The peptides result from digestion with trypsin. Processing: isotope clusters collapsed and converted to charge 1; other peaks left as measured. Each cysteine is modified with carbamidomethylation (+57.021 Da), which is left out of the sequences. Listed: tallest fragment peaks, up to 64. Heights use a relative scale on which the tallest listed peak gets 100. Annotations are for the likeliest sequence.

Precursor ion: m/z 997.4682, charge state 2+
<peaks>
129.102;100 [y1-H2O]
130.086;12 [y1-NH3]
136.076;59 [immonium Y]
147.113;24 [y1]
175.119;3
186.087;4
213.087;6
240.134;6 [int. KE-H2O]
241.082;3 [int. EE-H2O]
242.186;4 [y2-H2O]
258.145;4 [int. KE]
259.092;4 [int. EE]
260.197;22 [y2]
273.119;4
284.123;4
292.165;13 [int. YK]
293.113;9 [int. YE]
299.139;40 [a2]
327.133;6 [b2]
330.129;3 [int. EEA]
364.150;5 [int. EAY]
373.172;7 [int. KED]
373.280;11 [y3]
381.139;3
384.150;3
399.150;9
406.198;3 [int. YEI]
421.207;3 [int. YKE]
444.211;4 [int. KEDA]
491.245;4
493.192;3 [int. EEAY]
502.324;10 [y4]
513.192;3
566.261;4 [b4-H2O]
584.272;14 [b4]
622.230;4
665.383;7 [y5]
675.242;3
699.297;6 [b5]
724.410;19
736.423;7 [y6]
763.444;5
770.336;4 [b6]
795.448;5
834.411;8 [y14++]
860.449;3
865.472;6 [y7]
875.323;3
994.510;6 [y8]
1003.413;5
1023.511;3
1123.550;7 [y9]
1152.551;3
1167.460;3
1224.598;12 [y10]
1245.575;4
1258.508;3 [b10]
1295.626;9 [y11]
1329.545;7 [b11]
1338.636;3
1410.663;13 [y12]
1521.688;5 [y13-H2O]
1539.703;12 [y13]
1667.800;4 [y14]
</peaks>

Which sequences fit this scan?
YYKEDATEEEAYEILK
Certainty: 0.99